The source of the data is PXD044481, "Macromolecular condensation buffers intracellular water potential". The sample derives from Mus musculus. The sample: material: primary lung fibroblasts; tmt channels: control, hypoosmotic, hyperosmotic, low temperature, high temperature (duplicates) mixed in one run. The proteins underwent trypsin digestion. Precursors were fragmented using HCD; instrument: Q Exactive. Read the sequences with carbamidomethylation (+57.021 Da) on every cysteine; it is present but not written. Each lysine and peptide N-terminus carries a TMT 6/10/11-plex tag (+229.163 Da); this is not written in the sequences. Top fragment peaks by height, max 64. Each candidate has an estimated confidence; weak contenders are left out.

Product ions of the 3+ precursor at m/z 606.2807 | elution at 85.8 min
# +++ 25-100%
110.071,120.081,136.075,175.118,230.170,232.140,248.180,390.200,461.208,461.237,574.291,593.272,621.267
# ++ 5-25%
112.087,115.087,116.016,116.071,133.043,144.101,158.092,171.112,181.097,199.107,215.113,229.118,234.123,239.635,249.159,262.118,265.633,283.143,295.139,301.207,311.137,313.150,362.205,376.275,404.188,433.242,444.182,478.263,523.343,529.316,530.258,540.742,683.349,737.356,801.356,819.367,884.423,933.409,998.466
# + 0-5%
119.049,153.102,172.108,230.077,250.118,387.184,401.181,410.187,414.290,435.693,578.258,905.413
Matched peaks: {"y1": 175.118, "y2": 232.140, "y4": 404.188, "y5": 461.208, "y6": 574.291, "y7": 737.356, "y8": 884.423, "y9": 998.466, "b1": 390.200, "b2": 461.237, "b3": 621.267, "b5": 819.367, "b6": 933.409, "y1-NH3": 158.092, "y2-NH3": 215.113, "y5-NH3": 444.182, "b5-H2O": 801.356, "a1": 362.205, "a2": 433.242, "a3": 593.272, "a6": 905.413, "LG internal": 171.112, "PT-H2O internal": 181.097, "PT internal": 199.107, "GGD internal": 230.077, "NF-CO internal": 234.123, "NF internal": 262.118, "FY-CO internal": 283.143, "PTN-H2O internal": 295.139, "FY internal": 311.137, "PTN internal": 313.150, "immonium R-NH3": 112.087, "immonium F": 120.081, "immonium C(cam)": 133.043, "immonium Y": 136.075, "cleaved tag": 230.170}
Sequences that fit:
  CACPTNFYLGGDGR (0.99)
Chemical formula: C74[13C]4H118N21[15N]O24S2; Error: -1.8 ppm; Matched intensity: 76%; Organism: Mus musculus; Neutral mass: 1815.820 Da